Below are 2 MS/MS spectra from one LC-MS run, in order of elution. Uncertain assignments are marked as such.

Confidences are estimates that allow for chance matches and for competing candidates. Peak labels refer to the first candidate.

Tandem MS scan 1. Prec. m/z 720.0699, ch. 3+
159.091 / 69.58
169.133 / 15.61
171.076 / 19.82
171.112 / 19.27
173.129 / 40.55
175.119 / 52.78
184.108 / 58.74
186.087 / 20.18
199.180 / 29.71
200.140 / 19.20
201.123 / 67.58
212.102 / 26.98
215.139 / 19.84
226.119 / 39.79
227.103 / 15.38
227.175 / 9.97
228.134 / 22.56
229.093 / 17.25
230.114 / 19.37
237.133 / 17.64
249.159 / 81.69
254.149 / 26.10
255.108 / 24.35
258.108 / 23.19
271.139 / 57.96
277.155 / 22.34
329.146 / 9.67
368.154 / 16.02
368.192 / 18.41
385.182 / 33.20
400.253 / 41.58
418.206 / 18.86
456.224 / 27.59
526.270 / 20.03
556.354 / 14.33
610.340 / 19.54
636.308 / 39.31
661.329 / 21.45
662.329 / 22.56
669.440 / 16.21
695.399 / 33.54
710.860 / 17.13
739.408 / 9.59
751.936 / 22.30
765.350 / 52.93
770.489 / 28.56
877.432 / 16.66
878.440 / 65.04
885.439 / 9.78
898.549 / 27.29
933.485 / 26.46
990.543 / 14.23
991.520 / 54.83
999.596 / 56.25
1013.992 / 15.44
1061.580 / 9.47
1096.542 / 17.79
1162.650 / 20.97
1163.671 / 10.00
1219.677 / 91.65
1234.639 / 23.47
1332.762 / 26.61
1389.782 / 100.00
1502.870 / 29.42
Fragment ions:
400.253 → y4
556.354 → y5
669.440 → y6
770.489 → y7
898.549 → y8
999.596 → y9
1162.650 → y10
1219.677 → y11
610.340 → y11²⁺
1332.762 → y12
1389.782 → y13
695.399 → y13²⁺
1502.870 → y14
751.936 → y14²⁺
271.139 → b2
385.182 → b3
456.224 → b4
368.154 → b3-NH3
228.134 → int GLG
254.149 → int PGV
Best candidate: [+57.0215]-VNNASLIGLGYTQTLRPGVK
Confidence in the match: 65%
Lower-ranked matches: none close
Neutral mass: 2157.188 Da

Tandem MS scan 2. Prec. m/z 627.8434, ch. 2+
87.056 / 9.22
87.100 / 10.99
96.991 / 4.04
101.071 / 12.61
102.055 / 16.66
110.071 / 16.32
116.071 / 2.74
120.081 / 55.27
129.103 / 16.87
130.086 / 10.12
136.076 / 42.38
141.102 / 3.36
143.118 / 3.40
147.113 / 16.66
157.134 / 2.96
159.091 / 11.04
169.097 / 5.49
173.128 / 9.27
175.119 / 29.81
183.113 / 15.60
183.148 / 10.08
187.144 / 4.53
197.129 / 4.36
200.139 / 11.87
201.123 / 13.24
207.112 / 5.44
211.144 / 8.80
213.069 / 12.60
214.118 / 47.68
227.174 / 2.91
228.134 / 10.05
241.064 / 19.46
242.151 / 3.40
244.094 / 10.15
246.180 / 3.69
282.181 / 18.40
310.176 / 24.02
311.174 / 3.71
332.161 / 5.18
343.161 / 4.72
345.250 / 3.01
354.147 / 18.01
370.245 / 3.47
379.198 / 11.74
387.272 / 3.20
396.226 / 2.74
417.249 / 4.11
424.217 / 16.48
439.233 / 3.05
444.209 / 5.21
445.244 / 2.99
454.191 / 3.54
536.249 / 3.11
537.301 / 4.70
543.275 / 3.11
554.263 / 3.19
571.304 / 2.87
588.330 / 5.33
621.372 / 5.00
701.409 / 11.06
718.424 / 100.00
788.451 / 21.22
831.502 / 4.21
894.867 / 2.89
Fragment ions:
147.113 → y1
246.180 → y2
345.250 → y3
588.330 → y5
701.409 → y6
788.451 → y7
241.064 → b2
354.147 → b3
554.263 → b5
129.103 → y1-H2O
130.086 → y1-NH3
571.304 → y5-NH3
536.249 → b5-H2O
213.069 → a2
101.071 → imm. Q
Best candidate: C[+39.9949]PILSLQDVVK
Confidence in the match: 75%
Lower-ranked matches: none close
Neutral mass: 1253.672 Da

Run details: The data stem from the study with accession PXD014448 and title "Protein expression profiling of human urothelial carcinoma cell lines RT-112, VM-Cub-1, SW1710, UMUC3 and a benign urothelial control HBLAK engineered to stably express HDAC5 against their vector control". Taxon: Homo sapiens. Sample conditions: strain: SW1710; material: cultured cells; genotype: empty vector control; health: urothelial carcinoma; medium: DMEM GlutaMAX with 10% fetal calf serum. The proteins underwent trypsin digestion. Acquired on Q Exactive with HCD.